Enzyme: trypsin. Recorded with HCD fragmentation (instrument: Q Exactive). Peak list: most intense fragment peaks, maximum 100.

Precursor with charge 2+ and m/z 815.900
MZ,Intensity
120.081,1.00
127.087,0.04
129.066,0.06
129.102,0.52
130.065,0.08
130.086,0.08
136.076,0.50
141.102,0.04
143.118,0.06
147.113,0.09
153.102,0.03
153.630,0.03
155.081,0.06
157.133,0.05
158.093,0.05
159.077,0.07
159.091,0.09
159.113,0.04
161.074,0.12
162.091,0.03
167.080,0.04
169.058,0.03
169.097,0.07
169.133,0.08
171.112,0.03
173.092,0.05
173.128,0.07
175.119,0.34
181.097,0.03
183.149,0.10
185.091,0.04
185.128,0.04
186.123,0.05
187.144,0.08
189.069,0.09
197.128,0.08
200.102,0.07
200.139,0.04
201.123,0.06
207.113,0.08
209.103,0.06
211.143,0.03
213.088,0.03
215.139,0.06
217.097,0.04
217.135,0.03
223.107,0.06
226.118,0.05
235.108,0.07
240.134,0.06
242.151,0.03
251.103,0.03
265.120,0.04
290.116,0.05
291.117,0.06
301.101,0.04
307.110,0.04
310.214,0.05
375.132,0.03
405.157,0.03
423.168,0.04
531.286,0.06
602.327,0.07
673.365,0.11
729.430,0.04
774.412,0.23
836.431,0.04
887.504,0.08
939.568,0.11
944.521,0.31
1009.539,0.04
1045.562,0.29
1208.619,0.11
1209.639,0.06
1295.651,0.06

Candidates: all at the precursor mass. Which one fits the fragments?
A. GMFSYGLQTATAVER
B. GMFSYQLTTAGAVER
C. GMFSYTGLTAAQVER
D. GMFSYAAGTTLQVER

Choice C (GMFSYTGLTAAQVER).

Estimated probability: 99%
Matched peaks:
- imm F, 120.081
- imm Y, 136.076
- internal-GL-CO, 143.118
- internal-TA-H2O, 155.081
- y1-NH3, 158.093
- internal-TG, 159.077
- a2, 161.074
- internal-GL, 171.112
- internal-TA, 173.092
- y1, 175.119
- internal-LT-CO, 187.144
- b2, 189.069
- internal-LT-H2O, 197.128
- internal-AQ, 200.102
- internal-FS-CO, 207.113
- internal-LT, 215.139
- internal-FS-H2O, 217.097
- internal-SY-CO, 223.107
- internal-FS, 235.108
- internal-SY, 251.103
- internal-YT, 265.120
- b4-H2O, 405.157
- b4, 423.168
- y4, 531.286
- y5, 602.327
- y6, 673.365
- y7, 774.412
- y8, 887.504
- y9, 944.521
- y10, 1045.562
- y11, 1208.619
- y12, 1295.651